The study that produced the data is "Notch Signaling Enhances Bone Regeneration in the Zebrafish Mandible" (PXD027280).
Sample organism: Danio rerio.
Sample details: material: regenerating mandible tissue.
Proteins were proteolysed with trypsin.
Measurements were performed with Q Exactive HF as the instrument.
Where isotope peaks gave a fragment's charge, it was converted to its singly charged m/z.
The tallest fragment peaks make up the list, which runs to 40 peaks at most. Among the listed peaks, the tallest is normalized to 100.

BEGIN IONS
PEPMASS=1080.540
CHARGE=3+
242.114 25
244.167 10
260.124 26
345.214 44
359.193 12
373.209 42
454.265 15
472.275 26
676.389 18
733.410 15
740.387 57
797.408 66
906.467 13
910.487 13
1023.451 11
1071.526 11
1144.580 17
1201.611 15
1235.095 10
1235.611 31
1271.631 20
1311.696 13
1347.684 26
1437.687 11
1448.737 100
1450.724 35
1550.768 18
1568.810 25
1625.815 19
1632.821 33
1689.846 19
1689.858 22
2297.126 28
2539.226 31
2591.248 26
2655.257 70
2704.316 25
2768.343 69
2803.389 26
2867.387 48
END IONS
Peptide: TTGIVLDAGDGVTHNVPVYEGYALPH[Carbamidomethyl]AIM[Oxidation]R
P(correct): 35%
Measured neutral mass: 3238.598 Da
Annotated peaks: y24 (2655.257), y25 (2768.343), y6 (797.408), y26 (2867.387), a4 (345.214), b4 (373.209), b28-H2O²⁺ (1450.724), y20 (2297.126), y24-CH4SO (2591.248), b3 (260.124), b5 (472.275), b3-H2O (242.114), y14 (1689.846), b16 (1550.768), y9 (1144.580), y6-CH4SO (733.410), y10 (1201.611), b5-H2O (454.265), y7 (910.487), y22²⁺ (1235.095)